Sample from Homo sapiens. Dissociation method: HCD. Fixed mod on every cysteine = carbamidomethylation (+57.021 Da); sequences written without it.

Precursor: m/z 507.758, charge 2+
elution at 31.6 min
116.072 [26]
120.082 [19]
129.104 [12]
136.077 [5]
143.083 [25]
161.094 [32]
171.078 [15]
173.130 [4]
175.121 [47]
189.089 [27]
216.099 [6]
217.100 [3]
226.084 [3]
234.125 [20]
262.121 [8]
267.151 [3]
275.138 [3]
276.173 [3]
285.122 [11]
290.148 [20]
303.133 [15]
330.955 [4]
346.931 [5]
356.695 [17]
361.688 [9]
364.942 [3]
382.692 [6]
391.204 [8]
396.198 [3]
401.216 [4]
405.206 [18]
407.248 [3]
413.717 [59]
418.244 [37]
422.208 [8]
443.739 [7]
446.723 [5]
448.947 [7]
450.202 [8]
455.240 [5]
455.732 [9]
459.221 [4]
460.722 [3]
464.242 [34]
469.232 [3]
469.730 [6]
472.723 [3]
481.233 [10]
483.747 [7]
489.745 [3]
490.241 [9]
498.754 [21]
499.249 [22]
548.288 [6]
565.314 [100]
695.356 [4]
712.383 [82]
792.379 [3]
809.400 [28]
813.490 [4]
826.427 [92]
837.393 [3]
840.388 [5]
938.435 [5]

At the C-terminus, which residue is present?
Residue: arginine (R).

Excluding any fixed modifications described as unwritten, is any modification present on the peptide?
No, none to report.

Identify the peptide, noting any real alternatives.
STNFFKDR
P(correct): 99%

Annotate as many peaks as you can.
mz,ion
120.08,imm(F)
161.09,a2
171.08,b2-H2O
175.12,y1
189.09,b2
216.10,internal TN
234.13,internal NF-CO
262.12,internal NF
275.14,a3
276.17,internal FK
285.12,b3-H2O
290.15,y2
303.13,b3
356.70,y5++
401.22,y3-NH3
405.21,y6-NH3++
413.72,y6++
418.24,y3
422.21,a4
450.20,b4
455.24,y7-H2O++
455.73,y7-NH3++
464.24,y7++
498.75,prec-H2O++
499.25,prec-NH3++
548.29,y4-NH3
565.31,y4
695.36,y5-NH3
712.38,y5
809.40,y6-NH3
826.43,y6
840.39,b7

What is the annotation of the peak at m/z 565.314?
Ion: y4. m/z: 565.314. Corresponds to the last 4 residues (FKDR), charge 1+.

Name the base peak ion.
The identity of the m/z 565.314 peak is y4: the last 4 residues (FKDR), charge 1+.

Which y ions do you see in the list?
y1, y2, y3, y4, y5, y6 and y7.